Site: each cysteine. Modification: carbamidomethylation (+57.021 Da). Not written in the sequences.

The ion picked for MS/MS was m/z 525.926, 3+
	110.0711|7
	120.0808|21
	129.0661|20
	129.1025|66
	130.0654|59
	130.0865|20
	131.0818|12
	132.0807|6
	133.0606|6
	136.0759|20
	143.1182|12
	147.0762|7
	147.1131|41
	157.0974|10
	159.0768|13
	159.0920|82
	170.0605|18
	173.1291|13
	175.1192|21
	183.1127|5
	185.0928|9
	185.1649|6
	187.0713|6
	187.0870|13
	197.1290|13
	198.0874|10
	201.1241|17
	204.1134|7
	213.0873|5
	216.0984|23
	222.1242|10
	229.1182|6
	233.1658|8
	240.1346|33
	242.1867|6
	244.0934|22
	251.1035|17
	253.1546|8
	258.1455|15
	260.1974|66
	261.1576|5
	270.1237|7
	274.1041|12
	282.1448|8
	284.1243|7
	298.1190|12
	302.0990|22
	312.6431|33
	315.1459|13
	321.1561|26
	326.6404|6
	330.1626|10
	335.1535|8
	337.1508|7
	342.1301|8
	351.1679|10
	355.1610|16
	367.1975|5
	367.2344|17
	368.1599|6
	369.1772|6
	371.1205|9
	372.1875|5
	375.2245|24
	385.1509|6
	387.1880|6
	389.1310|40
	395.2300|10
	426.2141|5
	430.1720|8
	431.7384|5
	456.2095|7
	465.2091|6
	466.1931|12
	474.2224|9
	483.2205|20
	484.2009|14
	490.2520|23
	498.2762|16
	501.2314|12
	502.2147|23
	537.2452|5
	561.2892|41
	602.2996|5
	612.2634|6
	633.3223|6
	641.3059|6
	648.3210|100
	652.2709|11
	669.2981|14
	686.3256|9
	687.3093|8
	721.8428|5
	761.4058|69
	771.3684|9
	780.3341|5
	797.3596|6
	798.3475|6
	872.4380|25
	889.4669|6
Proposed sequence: EKNQ(deam)WQLSADDLK - more likely than not or EKN(deam)QWQLSADDLK - less likely
Marked peaks under the best match:
y6+: 648.32
imm. W: 159.09
y7+: 761.41
y2+: 260.20
y1-H2O+: 129.10
y1+: 147.11
y5+: 561.29
int SADD: 389.13
b2-H2O+: 240.13
y8-NH3+: 872.44
y3+: 375.22
int NQ(deam)-CO: 216.10
y4+: 490.25
int NQ(deam): 244.09
int ADD: 302.10
b4-H2O+: 483.22
y1-NH3+: 130.09
int LS: 201.12
b3-NH3+: 355.16
b2+: 258.15
b5-H2O+: 669.30
b4-NH3+: 484.20
int LS-CO: 173.13
int WQ: 315.15
int SA: 159.08
b4+: 501.23
int SA-CO: 131.08
int SAD: 274.10
b5-H2O++: 335.15
b5+: 687.31
int NQ(deam)W: 430.17
b6-H2O+: 797.36
y2-H2O+: 242.19
y8+: 889.47
int LSAD: 387.19
b6-NH3+: 798.35
int AD: 187.07
int DL: 229.12
int LS-H2O: 183.11
b3+: 372.19

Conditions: Sample origin: Homo sapiens. The proteins underwent trypsin digestion. Ion dissociation was performed by HCD.